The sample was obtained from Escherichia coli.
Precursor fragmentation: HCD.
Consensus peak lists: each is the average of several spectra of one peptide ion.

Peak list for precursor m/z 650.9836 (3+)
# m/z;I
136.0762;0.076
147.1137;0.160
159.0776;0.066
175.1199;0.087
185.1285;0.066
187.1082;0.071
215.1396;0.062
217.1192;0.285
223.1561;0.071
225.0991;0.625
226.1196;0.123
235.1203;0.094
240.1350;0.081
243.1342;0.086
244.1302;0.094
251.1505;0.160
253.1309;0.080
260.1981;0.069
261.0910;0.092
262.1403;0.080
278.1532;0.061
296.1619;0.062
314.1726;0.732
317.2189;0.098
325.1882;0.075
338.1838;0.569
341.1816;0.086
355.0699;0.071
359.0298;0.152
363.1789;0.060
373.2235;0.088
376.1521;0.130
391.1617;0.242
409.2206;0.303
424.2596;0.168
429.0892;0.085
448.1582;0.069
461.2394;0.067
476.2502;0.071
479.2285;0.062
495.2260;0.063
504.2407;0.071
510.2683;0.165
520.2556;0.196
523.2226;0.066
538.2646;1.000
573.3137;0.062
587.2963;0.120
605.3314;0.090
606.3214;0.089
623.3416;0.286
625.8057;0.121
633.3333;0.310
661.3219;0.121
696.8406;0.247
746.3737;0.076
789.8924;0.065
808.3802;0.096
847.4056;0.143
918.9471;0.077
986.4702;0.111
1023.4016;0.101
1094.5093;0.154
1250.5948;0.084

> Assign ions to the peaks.
y1 = 147.1137, b2 = 159.0776, b3-H2O = 240.1350, y2-H2O = 244.1302, y2 = 262.1403, y12++ = 625.8057, y13++ = 661.3219, y14++ = 696.8406, y15++ = 746.3737, y16++ = 789.8924, y7 = 808.3802, y17++ = 847.4056, y10 = 1094.5093, y12 = 1250.5948

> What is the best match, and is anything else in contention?
* GTVDSVAAGVTNASSTRDDK, probability 99%

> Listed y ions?
y1, y2, y7, y10, y12, y13, y14, y15, y16 and y17.

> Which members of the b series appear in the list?
b2.

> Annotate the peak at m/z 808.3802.
The annotation at m/z 808.3802 is y7, which stands for the last 7 residues (SSTRDDK), charge 1+.

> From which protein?
p-hydroxybenzoic acid efflux pump subunit AaeA (aaeA, P46482), residues 224 to 243.